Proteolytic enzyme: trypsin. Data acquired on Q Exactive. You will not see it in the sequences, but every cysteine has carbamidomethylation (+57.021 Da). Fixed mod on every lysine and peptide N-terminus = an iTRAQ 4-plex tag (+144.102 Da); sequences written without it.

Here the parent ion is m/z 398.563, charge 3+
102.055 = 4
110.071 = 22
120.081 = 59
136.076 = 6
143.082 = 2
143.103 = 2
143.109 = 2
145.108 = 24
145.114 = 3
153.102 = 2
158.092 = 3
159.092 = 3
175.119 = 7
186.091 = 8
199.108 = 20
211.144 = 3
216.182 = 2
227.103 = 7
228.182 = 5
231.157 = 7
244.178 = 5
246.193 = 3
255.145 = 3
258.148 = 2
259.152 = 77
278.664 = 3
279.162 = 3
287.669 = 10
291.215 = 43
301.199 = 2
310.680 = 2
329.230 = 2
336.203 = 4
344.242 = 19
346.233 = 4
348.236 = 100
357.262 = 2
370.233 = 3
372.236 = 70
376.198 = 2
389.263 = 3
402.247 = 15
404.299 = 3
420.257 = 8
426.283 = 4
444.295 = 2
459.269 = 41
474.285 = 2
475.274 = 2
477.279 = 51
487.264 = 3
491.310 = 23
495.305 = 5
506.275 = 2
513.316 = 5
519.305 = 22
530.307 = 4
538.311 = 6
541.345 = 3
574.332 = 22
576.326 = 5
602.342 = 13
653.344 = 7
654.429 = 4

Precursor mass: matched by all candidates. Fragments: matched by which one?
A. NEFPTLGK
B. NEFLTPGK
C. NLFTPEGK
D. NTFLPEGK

The answer is C. For the b and y ions, the match counts are 3 for A, 3 for B, 8 for C and 6 for D.

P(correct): 0.99
Fragment matches: 291.215 (y(1)), 348.236 (y(2)), 477.279 (y(3)), 574.332 (y(4)), 287.669 (y(4) 2+), 259.152 (b(1)), 372.236 (b(2)), 519.305 (b(3)), 459.269 (y(3)-H2O), 278.664 (y(4)-H2O 2+), 602.342 (b(4)-H2O), 231.157 (a(1)), 344.242 (a(2)), 491.310 (a(3)), 199.108 (internal TP), 227.103 (internal PE), 102.055 (E immonium), 120.081 (F immonium), 145.108 (cleaved tag)